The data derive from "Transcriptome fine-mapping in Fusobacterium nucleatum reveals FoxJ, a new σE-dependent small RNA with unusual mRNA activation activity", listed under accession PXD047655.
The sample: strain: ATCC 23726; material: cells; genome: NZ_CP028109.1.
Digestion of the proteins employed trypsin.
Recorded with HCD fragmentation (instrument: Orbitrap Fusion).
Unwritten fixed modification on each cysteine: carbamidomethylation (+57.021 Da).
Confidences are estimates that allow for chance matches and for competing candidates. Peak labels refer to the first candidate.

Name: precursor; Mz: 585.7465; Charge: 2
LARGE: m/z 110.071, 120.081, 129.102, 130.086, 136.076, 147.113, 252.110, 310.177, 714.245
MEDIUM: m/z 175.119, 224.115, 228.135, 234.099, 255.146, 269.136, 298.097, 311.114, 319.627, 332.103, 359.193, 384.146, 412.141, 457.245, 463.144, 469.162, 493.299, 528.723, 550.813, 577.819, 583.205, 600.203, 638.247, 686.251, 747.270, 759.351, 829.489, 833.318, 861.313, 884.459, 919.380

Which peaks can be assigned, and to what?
{"y1": 147.113, "y2": 310.177, "y3": 457.245, "y6": 759.351, "y7": 919.380, "y8++": 528.723, "b3": 252.110, "b4": 412.141, "b5": 469.162, "b6": 583.205, "b7": 714.245, "b8": 861.313, "y1-H2O": 129.102, "y1-NH3": 130.086, "b3-H2O": 234.099, "a3": 224.115, "a4": 384.146, "a7": 686.251, "a8": 833.318, "internal HC": 298.097, "internal CGN": 332.103, "internal CGNM": 463.144, "Imm-H": 110.071, "Imm-F": 120.081, "Imm-Y": 136.076}

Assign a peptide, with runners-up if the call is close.
- GGHCGNMFYK | almost certain